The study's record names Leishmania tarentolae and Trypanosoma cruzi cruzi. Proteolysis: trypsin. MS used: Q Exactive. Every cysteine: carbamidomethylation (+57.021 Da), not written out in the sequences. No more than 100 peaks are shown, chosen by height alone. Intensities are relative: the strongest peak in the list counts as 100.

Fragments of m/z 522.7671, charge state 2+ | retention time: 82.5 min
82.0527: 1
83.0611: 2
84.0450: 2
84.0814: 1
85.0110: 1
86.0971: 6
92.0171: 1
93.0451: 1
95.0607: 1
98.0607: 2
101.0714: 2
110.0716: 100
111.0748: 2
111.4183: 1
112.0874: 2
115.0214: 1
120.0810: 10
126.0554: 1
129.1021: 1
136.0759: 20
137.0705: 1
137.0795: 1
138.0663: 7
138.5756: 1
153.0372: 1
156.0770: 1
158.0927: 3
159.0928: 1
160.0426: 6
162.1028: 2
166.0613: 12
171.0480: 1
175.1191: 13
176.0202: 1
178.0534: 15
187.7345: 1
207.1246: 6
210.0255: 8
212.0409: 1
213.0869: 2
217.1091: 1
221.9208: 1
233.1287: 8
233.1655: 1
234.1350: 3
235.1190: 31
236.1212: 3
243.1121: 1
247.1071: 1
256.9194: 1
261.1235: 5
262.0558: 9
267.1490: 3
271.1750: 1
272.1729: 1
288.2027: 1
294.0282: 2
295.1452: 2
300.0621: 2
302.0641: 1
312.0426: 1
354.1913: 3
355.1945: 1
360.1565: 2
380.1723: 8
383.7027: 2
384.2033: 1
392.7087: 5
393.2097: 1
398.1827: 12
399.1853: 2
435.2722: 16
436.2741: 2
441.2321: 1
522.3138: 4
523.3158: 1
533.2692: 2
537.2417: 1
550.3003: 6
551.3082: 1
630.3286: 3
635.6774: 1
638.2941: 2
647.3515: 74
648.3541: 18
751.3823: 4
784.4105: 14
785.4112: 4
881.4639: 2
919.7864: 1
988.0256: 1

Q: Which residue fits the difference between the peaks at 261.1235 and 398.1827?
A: Peak-to-peak difference 137.0592; matches histidine (H), residue mass 137.0589.

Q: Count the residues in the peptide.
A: Its length is 8 residues.

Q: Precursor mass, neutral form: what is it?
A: 1043.520 Da; that is (m/z − 1.00728) times 2.

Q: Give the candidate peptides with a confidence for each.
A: YPHPDFLR - very high

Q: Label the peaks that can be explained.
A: 110.07 imm. H, 647.35 y5, 235.12 int. PH, 136.08 imm. Y, 648.35 y5 13C, 435.27 y3, 784.41 y6, 175.12 y1, 398.18 b3, 120.08 imm. F, 233.13 a2, 380.17 b3-18, 86.10 imm. L/I, 550.30 y4, 207.12 int. PH-28, 261.12 b2, 392.71 y6^2, 785.41 y6 13C, 236.12 int. PH 13C, 158.09 y1-17, 630.33 y5-17, 111.07 imm. H 13C, 360.16 int. PDF, 436.27 y3 13C, 112.09 imm. R-17, 383.70 y6-18^2, 881.46 y7, 213.09 int. PD, 533.27 y4-17, 399.19 b3 13C, 288.20 y2, 384.20 y6-18^2 13C, 441.23 y7^2, 551.31 y4 13C, 271.18 y2-17, 137.08 imm. Y 13C, 243.11 b2-18, 393.21 y6^2 13C